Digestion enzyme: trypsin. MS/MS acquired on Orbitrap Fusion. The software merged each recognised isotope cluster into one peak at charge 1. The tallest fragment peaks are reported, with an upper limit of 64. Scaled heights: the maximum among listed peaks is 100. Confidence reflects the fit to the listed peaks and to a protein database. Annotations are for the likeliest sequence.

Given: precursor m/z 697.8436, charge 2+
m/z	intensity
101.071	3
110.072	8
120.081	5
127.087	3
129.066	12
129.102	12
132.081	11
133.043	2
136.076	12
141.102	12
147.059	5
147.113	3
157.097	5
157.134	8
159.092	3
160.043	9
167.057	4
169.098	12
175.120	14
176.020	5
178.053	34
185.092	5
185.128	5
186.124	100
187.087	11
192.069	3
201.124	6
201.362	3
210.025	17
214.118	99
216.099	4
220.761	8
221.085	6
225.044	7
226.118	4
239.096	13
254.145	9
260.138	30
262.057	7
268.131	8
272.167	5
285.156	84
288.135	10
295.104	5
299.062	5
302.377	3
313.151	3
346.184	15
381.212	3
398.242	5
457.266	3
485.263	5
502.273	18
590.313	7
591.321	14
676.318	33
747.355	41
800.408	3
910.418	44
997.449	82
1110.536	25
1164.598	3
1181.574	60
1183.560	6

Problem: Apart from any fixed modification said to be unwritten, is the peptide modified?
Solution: Yes. Mods: propionamide on C8.

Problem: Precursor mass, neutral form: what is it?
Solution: Neutral mass: 1393.673 Da; formula: (m/z − 1.00728) × 2.

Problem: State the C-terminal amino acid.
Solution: R = arginine.

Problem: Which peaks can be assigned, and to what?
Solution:
186.124	a2+
214.118	b2+
285.156	b3+
997.449	y10+
1181.574	y12+
910.418	y9+
747.355	y8+
676.318	y7+
1110.536	y11+
502.273	y6+
346.184	y4+
175.120	y1+
136.076	imm(Y)
129.102	GV-CO internal
157.134	AL-CO internal
268.131	b3-NH3+
201.124	LS internal
398.242	b4+
157.097	GV internal
185.128	AL internal
381.212	b4-NH3+

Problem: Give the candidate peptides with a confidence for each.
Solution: NVALSYAC(pam)GVGGGR [90%]

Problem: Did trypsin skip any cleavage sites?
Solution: No.